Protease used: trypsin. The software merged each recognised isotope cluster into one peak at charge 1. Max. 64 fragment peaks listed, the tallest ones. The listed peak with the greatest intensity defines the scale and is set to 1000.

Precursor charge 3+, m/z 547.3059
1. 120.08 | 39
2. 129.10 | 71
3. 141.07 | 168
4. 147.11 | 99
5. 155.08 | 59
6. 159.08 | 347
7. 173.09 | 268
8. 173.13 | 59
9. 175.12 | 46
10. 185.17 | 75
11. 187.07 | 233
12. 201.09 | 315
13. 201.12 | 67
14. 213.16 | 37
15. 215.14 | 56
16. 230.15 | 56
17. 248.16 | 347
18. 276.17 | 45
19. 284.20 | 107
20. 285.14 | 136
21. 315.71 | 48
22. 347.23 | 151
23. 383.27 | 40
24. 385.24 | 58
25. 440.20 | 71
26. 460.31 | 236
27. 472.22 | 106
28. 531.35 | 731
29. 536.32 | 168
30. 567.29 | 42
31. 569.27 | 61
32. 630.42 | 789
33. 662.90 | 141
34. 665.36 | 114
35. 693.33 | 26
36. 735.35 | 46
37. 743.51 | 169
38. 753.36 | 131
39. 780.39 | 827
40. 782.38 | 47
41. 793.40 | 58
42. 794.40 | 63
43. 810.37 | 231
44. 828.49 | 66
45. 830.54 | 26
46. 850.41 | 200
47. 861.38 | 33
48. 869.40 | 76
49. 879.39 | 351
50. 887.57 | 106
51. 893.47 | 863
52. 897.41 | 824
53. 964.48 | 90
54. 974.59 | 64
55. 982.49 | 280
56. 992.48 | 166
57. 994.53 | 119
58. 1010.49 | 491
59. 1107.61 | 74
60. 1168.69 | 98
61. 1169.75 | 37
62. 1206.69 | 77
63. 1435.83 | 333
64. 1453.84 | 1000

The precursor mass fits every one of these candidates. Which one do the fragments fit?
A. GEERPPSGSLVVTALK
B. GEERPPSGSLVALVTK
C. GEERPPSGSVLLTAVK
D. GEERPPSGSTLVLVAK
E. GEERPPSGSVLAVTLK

The answer is GEERPPSGSLVALVTK, option B.

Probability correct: 99%
Explained peaks:
129.10  y_1-H2O+
147.11  y_1+
159.08  a_2+
173.13  int. SL-CO
185.17  int. LV-CO
187.07  b_2+
201.12  int. SL
213.16  int. LV
230.15  y_2-H2O+
248.16  y_2+
284.20  int. LVA
285.14  b_5++
315.71  y_6++
347.23  y_3+
383.27  int. VALV
385.24  int. ALVT
440.20  b_9-H2O++
460.31  y_4+
472.22  b_4+
531.35  y_5+
536.32  y_11++
569.27  b_5+
630.42  y_6+
662.90  y_13++
743.51  y_7+
753.36  b_7+
782.38  a_8+
810.37  b_8+
830.54  y_8+
879.39  b_9-H2O+
887.57  y_9+
897.41  b_9+
974.59  y_10+
982.49  a_10+
992.48  b_10-H2O+
1010.49  b_10+
1168.69  y_12+
1435.83  y_14-H2O+
1453.84  y_14+